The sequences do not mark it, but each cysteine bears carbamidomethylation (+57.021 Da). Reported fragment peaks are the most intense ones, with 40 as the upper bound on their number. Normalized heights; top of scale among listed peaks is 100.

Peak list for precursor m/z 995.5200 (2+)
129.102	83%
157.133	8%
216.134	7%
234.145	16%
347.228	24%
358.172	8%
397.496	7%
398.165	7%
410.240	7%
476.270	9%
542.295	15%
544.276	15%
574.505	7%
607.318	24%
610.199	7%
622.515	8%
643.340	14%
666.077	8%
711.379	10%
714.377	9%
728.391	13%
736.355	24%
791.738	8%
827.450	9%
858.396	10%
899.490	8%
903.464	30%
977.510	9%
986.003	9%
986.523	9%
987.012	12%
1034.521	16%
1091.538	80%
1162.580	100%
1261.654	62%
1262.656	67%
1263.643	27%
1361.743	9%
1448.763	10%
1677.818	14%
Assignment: AIKNDSVVAGGGAIEMELSK at M+1
Confidence in the match: probable
Modifications: none | Formula: C84H145N23O30S | Monoisotopic mass: 1988.0248 Da | Backbone bonds with an ion: 11 of 19 | From protein: T-complex protein 1 subunit eta (CCT7, Q99832) | Neutral mass: 1989.025 Da (M+1 peak) | Residues whose order the peaks leave open: A1-D5, S6-V7, G12-I14, S19-K20
Explained peaks:
129.102 → y1-H2O
157.133 → a2
216.134 → y2-H2O
234.145 → y2
347.228 → y3
358.172 → int. KND
410.240 → b4-NH3
476.270 → y4
542.295 → b5
607.318 → y5
711.379 → b7-NH3
728.391 → b7
736.355 → y6
827.450 → b8
903.464 → y8-NH3
977.510 → y9
986.003 → p-H2O++
986.523 → p-NH3++
1034.521 → y10
1091.538 → y11
1162.580 → y12
1261.654 → y13
1262.656 → y13 isotope

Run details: Species sampled: Homo sapiens. Cleaved with trypsin. How were the ions fragmented? By HCD.